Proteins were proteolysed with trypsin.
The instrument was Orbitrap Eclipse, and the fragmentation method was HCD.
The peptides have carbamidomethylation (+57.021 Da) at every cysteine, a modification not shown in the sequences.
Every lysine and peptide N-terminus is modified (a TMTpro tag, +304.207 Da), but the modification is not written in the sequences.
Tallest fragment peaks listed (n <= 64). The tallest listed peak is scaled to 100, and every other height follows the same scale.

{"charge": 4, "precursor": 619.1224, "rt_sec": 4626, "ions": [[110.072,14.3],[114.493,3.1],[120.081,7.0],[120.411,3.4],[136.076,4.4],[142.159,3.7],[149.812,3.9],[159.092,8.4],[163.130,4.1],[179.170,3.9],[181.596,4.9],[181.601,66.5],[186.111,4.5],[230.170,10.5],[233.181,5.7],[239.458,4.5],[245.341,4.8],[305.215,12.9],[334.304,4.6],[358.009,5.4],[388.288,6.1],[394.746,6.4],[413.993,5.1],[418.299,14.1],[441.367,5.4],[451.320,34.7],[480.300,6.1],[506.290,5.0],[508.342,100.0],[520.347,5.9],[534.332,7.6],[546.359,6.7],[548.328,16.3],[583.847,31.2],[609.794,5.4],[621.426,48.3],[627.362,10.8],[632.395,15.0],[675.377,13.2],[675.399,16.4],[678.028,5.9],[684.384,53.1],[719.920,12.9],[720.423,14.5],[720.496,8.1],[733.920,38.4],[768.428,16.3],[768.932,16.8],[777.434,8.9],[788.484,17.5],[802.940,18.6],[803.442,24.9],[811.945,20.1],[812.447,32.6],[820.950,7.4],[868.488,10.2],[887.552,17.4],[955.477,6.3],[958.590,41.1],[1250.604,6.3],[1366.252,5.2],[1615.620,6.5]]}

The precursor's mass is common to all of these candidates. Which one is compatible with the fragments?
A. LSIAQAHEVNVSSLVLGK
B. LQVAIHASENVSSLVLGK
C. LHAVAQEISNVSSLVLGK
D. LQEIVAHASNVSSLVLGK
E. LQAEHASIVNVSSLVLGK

D (LQEIVAHASNVSSLVLGK). Matched b and y fragment ions: 10 for A, 12 for B, 11 for C, 17 for D and 11 for E.

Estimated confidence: very strong
Fragment annotation: y1 451.320, y2 508.342, y3 621.426, y4 720.496, b1 418.299, b2 546.359, b3 675.399, b4 788.484, b5 887.552, b6 958.590, b7^2 548.328, b8^2 583.847, b9^2 627.362, b10^2 684.384, b11^2 733.920, b12^2 777.434, b13^2 820.950, b10-H2O^2 675.377, b12-H2O^2 768.428, b13-H2O^2 811.945, b14-H2O^2 868.488, immonium H 110.072, intact tag 305.215, b12-H2O^2 isotope 768.932, b13-H2O^2 isotope 812.447